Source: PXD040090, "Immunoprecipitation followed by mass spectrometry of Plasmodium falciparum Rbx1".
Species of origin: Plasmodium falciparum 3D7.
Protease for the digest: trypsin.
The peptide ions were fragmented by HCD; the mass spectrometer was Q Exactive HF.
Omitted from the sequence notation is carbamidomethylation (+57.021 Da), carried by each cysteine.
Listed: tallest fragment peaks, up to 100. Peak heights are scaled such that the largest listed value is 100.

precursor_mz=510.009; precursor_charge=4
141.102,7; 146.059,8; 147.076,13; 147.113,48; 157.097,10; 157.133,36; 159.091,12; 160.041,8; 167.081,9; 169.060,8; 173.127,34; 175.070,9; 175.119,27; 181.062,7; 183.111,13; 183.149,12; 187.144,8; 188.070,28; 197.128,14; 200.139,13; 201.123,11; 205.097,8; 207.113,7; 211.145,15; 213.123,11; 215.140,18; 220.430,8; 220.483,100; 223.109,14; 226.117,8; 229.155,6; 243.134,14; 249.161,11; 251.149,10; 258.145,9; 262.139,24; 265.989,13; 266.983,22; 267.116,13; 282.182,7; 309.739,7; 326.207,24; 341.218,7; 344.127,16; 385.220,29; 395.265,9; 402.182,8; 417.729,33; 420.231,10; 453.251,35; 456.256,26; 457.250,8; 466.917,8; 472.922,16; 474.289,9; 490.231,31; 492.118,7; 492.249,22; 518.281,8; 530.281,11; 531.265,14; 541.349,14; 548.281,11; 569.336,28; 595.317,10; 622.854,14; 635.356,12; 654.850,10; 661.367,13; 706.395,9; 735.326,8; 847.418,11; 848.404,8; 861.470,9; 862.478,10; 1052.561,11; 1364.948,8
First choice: RIDAIHQAFHLNMPMDK
Certainty: 99%
PTMs: none
Calculated monoisotopic mass: 2036.0084 Da
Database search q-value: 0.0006
Protein: carbamoyl-phosphate synthase (ammonia) (PF3D7_1308200, Q8IEN3)
Organism: Plasmodium falciparum
Precursor neutral mass: 2036.007 Da
Stretches of unproven order: R1-D3, P14-M15
Interpreted peaks: {"147.113": "y1", "262.139": "y2", "344.127": "internal PMD", "385.220": "b3", "417.729": "b7^2", "453.251": "b8^2", "456.256": "b4", "472.922": "b12^3", "490.231": "y4", "518.281": "b9-NH3^2", "569.336": "b5", "595.317": "b10^2", "706.395": "b6", "735.326": "y6", "848.404": "y7", "1052.561": "b9"}